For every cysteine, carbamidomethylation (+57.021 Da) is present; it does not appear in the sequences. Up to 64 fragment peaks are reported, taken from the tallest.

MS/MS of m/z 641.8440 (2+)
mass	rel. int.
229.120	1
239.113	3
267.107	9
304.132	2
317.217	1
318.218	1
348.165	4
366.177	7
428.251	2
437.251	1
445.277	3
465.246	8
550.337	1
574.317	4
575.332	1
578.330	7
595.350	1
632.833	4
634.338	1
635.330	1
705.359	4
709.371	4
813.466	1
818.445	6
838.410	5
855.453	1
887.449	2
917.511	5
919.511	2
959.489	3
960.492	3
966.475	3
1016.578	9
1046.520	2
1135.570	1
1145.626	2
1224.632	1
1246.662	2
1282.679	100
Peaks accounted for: 229.120 = internal EV, 239.113 = a2, 267.107 = b2, 317.217 = y3, 348.165 = b3-H2O, 366.177 = b3, 428.251 = y4-NH3, 437.251 = a4, 445.277 = y4, 465.246 = b4, 550.337 = a5, 574.317 = y5, 578.330 = b5, 632.833 = precursor-H2O^2+, 705.359 = y6, 709.371 = b6, 818.445 = y7, 838.410 = b7, 917.511 = y8, 966.475 = b8, 1016.578 = y9, 1145.626 = y10, 1282.679 = precursor
ID: HEVVLMEQLGK (confidence 0.99)
Modifications: none
Molecular formula: C56H95N15O17S
Share of listed intensity explained: 88%
Protein: Acyl-[acyl-carrier-protein] dehydrogenase MbtN (CCNA_00077, A0A0H3C2N9)
Protein's organism: Caulobacter vibrioides
Order taken from the database: L9-K11

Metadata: The sample was taken from Caulobacter vibrioides NA1000. Recorded for this sample: strain: NA1000; material: whole cells. The proteins underwent trypsin digestion. The experiment used timsTOF Pro as its mass spectrometer.